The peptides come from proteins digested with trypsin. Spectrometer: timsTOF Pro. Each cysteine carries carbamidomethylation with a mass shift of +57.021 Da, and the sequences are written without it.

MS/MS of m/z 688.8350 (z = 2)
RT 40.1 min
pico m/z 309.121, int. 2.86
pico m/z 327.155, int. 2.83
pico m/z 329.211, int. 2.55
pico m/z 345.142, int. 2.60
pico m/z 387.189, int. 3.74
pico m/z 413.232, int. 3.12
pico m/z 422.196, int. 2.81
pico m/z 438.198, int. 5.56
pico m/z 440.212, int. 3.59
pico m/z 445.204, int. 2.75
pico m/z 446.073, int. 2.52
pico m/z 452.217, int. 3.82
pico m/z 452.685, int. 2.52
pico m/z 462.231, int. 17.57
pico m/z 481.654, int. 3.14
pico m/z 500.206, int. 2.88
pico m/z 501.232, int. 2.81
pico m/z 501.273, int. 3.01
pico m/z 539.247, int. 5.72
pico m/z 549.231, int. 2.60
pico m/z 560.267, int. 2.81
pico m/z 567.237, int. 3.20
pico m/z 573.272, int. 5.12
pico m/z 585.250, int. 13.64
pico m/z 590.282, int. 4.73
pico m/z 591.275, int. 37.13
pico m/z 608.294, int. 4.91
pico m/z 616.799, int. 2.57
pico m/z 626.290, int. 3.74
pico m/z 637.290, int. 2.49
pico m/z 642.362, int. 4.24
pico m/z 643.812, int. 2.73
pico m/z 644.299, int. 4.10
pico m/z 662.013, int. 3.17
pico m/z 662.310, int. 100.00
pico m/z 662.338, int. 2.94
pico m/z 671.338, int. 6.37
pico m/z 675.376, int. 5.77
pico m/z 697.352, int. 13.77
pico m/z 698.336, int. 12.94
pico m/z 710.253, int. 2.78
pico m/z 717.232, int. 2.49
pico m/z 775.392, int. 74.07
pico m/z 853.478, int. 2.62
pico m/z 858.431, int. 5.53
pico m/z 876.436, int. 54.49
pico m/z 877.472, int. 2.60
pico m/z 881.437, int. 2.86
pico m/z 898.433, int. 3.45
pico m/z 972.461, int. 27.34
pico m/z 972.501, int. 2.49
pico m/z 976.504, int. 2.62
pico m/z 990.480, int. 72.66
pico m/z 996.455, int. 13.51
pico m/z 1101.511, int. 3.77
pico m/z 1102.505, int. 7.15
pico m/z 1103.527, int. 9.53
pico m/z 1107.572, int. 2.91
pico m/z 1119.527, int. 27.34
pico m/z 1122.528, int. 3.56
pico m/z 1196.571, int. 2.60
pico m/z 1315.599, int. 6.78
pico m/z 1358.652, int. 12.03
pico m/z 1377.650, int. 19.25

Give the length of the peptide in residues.
13 residues.

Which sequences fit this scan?
GSLENTLAETEGR (confidence 99%)

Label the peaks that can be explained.
345.14 = int. ENT; 387.19 = b4; 445.20 = y4-NH3; 462.23 = y4; 501.23 = b5; 560.27 = y10²⁺; 573.27 = y5-H2O; 585.25 = b6-NH3; 591.28 = y5; 608.29 = y11-NH3²⁺; 616.80 = y11²⁺; 644.30 = y6-H2O; 662.31 = y6; 697.35 = b7-H2O; 698.34 = b7-NH3; 775.39 = y7; 858.43 = y8-H2O; 876.44 = y8; 898.43 = b9-NH3; 972.46 = y9-H2O; 990.48 = y9; 1101.51 = y10-H2O; 1102.51 = y10-NH3; 1119.53 = y10

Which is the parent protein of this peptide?
Keratin, type I cytoskeletal 13 (krt13, Q8JFQ6, Oncorhynchus mykiss), residues 355 to 367; the same sequence is also encoded elsewhere (other genes: 23).

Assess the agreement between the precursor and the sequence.
The calculated m/z equals 688.8362; accordingly, the error equals -1.8 ppm.

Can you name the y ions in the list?
y4, y5, y6, y7, y8, y9, y10 and y11.

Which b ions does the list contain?
b4 and b5.